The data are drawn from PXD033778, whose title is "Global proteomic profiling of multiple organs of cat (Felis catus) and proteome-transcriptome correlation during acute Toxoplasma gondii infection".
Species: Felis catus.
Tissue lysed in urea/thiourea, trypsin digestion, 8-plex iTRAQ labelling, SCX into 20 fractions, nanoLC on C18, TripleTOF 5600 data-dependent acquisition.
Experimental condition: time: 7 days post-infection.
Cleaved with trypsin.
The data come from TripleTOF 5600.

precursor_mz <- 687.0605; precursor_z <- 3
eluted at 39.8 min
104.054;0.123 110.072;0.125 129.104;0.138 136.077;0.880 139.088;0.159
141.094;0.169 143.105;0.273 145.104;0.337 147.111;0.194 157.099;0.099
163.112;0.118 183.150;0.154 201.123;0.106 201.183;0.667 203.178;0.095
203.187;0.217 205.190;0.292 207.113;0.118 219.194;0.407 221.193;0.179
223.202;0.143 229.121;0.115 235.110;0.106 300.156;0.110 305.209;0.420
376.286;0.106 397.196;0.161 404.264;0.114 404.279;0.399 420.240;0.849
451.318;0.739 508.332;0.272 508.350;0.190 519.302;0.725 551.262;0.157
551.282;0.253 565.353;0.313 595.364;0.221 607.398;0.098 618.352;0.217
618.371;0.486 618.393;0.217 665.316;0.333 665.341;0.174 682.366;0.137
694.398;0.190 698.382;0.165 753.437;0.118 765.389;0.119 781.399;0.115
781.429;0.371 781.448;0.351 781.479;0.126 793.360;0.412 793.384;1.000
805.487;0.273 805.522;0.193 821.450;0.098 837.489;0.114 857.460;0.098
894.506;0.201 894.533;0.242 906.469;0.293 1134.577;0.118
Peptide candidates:
1. [+304.2054]-VDVYIMTQPLSGK[+304.2054] [confident]
PTMs: an iTRAQ 8-plex tag on the N-terminus and an iTRAQ 8-plex tag on K13 | Monoisotopic mass: 2058.1645 Da | Explained intensity: 32% | Protein: DDHD domain-containing protein (PITPNM1, A0ABI7YY24) | Residues: 1105-1117 | Observed mass: 2058.160 Da | Order not fixed by the main ion series: M6-Q8, P9-L10
Peak identities:
m/z 136.077: immonium Y
m/z 451.318: y1
m/z 519.302: b2
m/z 618.371: b3
m/z 305.209: intact tag
m/z 404.279: b1
m/z 781.448: b4
m/z 508.332: y2
m/z 894.533: b5
m/z 595.364: y3
m/z 805.522: y5
m/z 104.054: immonium M
m/z 753.437: a4
m/z 376.286: a1